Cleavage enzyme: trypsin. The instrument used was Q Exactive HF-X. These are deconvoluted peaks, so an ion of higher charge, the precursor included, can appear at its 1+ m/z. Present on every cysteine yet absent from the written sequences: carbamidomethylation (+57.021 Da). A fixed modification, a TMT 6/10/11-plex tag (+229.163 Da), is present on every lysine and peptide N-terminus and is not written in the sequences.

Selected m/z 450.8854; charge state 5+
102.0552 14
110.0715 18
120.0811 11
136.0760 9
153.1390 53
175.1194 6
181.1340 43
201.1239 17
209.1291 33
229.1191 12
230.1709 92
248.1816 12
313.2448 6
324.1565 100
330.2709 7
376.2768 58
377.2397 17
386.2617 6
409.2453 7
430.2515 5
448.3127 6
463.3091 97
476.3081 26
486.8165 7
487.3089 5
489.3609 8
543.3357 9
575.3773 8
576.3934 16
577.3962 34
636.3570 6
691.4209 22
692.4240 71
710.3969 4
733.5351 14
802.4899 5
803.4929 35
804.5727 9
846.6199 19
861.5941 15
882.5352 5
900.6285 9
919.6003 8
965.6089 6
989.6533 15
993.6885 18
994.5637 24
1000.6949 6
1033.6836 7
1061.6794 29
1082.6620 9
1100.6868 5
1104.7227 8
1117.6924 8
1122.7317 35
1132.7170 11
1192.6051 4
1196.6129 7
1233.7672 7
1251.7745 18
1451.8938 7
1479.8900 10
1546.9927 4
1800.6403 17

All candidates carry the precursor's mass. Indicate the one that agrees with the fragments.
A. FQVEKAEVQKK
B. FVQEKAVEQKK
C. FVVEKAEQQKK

C, FVVEKAEQQKK.

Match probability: 99%
Identified fragments: 376.2768 = y1 | 733.5351 = y2 | 861.5941 = y3 | 989.6533 = y4 | 1546.9927 = y7 | 377.2397 = b1 | 476.3081 = b2 | 575.3773 = b3 | 1061.6794 = b5 | 1132.7170 = b6 | 486.8165 = y4-NH3^2 | 1100.6868 = y5-H2O | 448.3127 = a2 | 1033.6836 = a5 | 1104.7227 = a6 | 102.0552 = Imm-E | 120.0811 = Imm-F | 230.1709 = cleaved tag